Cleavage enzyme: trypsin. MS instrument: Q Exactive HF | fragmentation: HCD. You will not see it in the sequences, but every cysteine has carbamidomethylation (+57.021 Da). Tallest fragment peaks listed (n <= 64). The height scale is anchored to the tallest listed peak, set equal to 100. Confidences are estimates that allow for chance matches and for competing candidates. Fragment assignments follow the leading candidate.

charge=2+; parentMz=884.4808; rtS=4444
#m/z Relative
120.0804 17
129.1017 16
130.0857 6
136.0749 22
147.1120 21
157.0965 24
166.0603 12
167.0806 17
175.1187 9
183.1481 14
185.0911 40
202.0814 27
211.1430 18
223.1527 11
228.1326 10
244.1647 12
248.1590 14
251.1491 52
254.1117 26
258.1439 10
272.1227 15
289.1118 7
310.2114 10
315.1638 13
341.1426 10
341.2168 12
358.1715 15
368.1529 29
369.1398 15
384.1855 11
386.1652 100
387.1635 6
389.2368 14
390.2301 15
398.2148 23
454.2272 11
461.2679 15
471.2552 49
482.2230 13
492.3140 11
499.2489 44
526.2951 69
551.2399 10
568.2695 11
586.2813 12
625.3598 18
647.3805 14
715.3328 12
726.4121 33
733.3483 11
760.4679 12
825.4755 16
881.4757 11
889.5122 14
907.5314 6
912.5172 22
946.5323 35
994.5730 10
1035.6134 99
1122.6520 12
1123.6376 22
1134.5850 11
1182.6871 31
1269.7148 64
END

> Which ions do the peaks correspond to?
120.0804 -> imm(F), 129.1017 -> y1-18, 130.0857 -> y1-17, 147.1120 -> y1, 157.0965 -> a2, 167.0806 -> b2-18, 183.1481 -> int(PL-28), 185.0911 -> b2, 202.0814 -> int(SN), 211.1430 -> int(PL), 223.1527 -> int(HL-28), 228.1326 -> int(NI), 251.1491 -> int(HL), 254.1117 -> b3-18, 258.1439 -> y2-18, 272.1227 -> b3, 289.1118 -> int(SSN), 310.2114 -> int(PLV), 315.1638 -> int(SNI), 358.1715 -> a4, 368.1529 -> b4-18, 369.1398 -> b4-17, 386.1652 -> b4, 389.2368 -> y3, 461.2679 -> y8-17^2, 471.2552 -> a5, 482.2230 -> b5-17, 499.2489 -> b5, 526.2951 -> y4, 568.2695 -> b6-18, 586.2813 -> b6, 625.3598 -> y5, 647.3805 -> int(PLVTVH), 715.3328 -> b7-18, 726.4121 -> y6, 733.3483 -> b7, 825.4755 -> y7, 1035.6134 -> y9, 1182.6871 -> y10, 1269.7148 -> y11

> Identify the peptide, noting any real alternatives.
PSSNISFPLVTVHLEK (almost certain, 99%)

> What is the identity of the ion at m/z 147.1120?
That's y1 at m/z 147.1120, in other words the last residue (K), charge 1+.

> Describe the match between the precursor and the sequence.
Taking 884.4856 as the calculated m/z, the error equals -5.4 ppm.

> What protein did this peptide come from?
Leucine-rich PPR motif-containing protein, mitochondrial (Lrpprc, Q6PB66), residues 819 to 834.